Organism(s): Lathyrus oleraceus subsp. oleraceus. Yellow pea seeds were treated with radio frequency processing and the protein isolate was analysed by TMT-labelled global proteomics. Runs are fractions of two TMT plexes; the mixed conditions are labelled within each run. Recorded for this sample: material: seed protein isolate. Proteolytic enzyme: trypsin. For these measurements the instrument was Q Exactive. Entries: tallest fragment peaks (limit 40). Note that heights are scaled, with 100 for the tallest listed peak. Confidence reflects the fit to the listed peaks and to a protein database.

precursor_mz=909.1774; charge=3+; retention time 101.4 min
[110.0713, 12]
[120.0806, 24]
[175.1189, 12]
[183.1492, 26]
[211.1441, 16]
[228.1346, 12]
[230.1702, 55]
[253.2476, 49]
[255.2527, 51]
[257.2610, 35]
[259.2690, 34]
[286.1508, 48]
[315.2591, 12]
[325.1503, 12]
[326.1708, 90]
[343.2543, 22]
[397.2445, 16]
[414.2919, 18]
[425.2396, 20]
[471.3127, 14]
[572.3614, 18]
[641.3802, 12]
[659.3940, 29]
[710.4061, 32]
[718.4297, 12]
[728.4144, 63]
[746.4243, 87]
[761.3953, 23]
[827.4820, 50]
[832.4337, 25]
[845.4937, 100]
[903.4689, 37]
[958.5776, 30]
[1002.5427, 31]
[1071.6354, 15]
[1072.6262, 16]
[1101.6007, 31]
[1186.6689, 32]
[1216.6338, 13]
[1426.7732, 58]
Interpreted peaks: y1 = 175.12; y6 = 761.40; y7 = 832.43; y8 = 903.47; y9 = 1002.54; y10 = 1101.60; y11 = 1216.63; y13 = 1426.77; b1 = 343.25; b2 = 414.29; b3 = 471.31; b4 = 572.36; b5 = 659.39; b6 = 746.42; b7 = 845.49; b8 = 958.58; b9 = 1072.63; b10 = 1186.67; y2-NH3 = 286.15; b5-H2O = 641.38; b6-H2O = 728.41; b7-H2O = 827.48; a1 = 315.26; a6 = 718.43; LP-CO internal = 183.15; LP internal = 211.14; IN internal = 228.13; PLD internal = 326.17; PLDV internal = 425.24; imm F = 120.08; cleaved tag = 230.17
Sequence: [+229.1629]-LAGTSSVINNLPLDVVAATFN[-17.0265]LQR
Confidence in the match: low, 45%
Competing matches: [+229.1629]-LAGTSSVINNLPLDVVAATFNLQ[-17.0265]R (very low, 25%)
Neutral mass: 2724.510 Da